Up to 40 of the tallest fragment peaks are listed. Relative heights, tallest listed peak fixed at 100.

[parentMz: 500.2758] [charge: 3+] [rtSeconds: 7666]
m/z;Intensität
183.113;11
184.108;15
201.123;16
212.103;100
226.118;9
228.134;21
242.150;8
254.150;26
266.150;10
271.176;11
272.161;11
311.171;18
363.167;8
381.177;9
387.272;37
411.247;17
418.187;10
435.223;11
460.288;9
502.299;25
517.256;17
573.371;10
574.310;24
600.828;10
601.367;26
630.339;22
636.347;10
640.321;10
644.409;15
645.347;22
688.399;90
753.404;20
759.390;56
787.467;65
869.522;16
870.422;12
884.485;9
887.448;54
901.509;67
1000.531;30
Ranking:
1. GAVASLLQNAYVHR (0.99)
Chemical formula: C66H107N21O19
Precursor mass error: +0.2 ppm
Cleavages seen: 8 of 13
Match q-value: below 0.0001
Taxon: Chlorobaculum tepidum
Residues whose order the peaks leave open: G1-V3, S5-L6, V12-R14
Annotated peaks: b3 at 228.134 | int AVA at 242.150 | int ASL-H2O at 254.150 | int ASL at 272.161 | y3 at 411.247 | y4 at 574.310 | y10 2+ at 600.828 | y11 2+ at 636.347 | y5 at 645.347 | y6 at 759.390 | y7-NH3 at 870.422 | y7 at 887.448 | y8 at 1000.531
Likely co-fragmented peptide: RNM(+15.99)VLPQALATLR (3+), giving b3 at 418.187 | y4 at 460.288 | b4 at 517.256 | y5 at 573.371 | b5 at 630.339 | y6 at 644.409 | y8 at 869.522

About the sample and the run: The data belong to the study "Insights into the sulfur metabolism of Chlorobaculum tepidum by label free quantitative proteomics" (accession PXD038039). Source species: Chlorobaculum tepidum TLS. Sample conditions: material: whole cell lysate; time: 40 hours post incubation. The digest was prepared with trypsin. Fragmentation: HCD.